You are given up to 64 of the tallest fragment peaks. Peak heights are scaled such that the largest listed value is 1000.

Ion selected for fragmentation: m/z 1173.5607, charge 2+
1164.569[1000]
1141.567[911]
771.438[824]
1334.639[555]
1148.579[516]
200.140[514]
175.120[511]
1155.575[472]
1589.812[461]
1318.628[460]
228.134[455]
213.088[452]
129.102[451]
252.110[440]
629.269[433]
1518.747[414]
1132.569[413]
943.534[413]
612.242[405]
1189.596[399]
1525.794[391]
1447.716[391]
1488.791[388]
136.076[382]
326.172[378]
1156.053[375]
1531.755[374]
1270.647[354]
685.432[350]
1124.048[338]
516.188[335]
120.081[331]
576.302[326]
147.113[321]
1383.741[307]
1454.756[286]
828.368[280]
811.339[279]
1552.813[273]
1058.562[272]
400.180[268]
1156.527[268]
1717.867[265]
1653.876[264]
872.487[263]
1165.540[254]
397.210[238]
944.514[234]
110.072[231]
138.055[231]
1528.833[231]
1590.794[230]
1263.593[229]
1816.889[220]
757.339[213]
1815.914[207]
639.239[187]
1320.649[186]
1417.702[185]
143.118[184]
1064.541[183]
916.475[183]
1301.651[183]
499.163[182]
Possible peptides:
#1 (ac)-QC(cam)ANLQAAIADAEQRGEM(ox)ALK (30%)
Labelled peaks: 147.113 y1 | 1148.579 y10 | 1263.593 y11 | 1334.639 y12 | 1447.716 y13 | 1518.747 y14 | 1589.812 y15 | 1717.867 y16 | 516.188 b4 | 629.269 b5 | 757.339 b6 | 828.368 b7 | 129.102 y1-H2O | 1270.647 y12-CH4SO | 1454.756 y14-CH4SO | 1525.794 y15-CH4SO | 499.163 b4-NH3 | 612.242 b5-NH3 | 811.339 b7-NH3 | 1141.567 parent-CH4SO++ | 1164.569 parent-H2O++

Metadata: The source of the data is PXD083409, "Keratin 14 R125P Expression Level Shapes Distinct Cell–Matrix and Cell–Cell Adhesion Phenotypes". The material is from Homo sapiens. Conditions of this sample: material: integrin adhesion complexes from keratinocytes; time: 72 h culture; extract: DTBP-crosslinked integrin adhesion complex isolation, in-gel trypsin digestion. Protease used: trypsin. Mass spectrometer: Q Exactive HF.